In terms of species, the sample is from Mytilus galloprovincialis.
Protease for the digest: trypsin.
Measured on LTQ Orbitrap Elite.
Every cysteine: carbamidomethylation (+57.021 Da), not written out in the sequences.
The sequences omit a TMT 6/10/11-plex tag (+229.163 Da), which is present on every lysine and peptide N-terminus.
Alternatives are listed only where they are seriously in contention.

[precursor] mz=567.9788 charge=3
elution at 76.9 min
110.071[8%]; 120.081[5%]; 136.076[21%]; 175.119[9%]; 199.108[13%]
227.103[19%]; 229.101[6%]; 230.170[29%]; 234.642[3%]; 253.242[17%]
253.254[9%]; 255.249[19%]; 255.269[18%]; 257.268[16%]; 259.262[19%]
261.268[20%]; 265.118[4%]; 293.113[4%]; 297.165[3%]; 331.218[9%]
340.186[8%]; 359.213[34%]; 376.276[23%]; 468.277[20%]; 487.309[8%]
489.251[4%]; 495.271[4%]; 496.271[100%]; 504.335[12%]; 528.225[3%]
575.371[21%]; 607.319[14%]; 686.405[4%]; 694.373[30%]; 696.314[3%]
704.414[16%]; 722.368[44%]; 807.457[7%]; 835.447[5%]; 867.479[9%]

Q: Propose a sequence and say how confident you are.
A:
1) EHPELYEAQK, 99%

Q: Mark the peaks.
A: 496.27 [b2], 722.37 [b4], 359.21 [b1], 694.37 [a4], 230.17 [whole tag], 376.28 [y1], 575.37 [y3], 136.08 [imm. Y], 468.28 [a2], 227.10 [int(PE)], 704.41 [y4], 199.11 [int(PE-CO)], 504.34 [y2], 331.22 [a1], 867.48 [y5], 110.07 [imm. H], 487.31 [y2-NH3], 340.19 [int(PEL)], 807.46 [a5], 835.45 [b5], 293.11 [int(YE)], 265.12 [int(YE-CO)], 686.41 [y4-H2O], 297.17 [b3 2+]

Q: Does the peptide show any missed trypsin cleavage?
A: There are none.

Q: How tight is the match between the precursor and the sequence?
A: The calculated value is m/z 567.9786, and the resulting error is +0.4 ppm.